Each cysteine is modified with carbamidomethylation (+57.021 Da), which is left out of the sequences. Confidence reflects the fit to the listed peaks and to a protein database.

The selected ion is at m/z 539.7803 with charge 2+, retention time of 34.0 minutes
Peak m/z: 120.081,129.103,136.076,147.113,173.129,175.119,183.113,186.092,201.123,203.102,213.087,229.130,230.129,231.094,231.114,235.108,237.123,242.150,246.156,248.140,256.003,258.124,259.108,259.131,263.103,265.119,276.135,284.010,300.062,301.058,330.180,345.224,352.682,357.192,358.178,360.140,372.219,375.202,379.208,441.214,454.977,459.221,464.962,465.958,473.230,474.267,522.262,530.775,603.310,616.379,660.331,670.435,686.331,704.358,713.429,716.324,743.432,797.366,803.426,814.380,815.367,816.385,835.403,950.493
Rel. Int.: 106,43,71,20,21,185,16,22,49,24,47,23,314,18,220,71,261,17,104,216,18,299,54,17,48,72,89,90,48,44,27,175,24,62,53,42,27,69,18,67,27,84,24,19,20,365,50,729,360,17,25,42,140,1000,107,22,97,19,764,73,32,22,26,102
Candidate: QFVTEEVAR (99%)
PTMs: none
Mass error: +0.5 ppm
Cleavages seen: 8 of 8
Protein match: Saccharopine dehydrogenase-like oxidoreductase (SCCPDH, Q8NBX0)
Position in protein: 21-29
Taxon: Homo sapiens
Observed mass: 1077.546 Da
Order not shown by the fragments: none
Matched peaks: [(704.358, "y_6"), (803.426, "y_7"), (530.775, "parent-H2O 2+"), (474.267, "y_4"), (603.310, "y_5"), (258.124, "b_2-H2O"), (248.140, "a_2"), (175.119, "y_1"), (345.224, "y_3"), (120.081, "Imm-F"), (246.156, "y_2"), (950.493, "y_8"), (276.135, "b_2"), (459.221, "b_4-NH3"), (375.202, "b_3"), (357.192, "b_3-H2O"), (259.108, "b_2-NH3"), (358.178, "b_3-NH3"), (201.123, "internal VT"), (360.140, "internal TEE"), (352.682, "y_6 2+"), (229.130, "y_2-NH3"), (816.385, "b_7-NH3"), (716.324, "b_6-H2O"), (173.129, "internal VT-CO"), (183.113, "internal VT-H2O")]

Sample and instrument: Species sampled: Homo sapiens. Peptides were fragmented with HCD.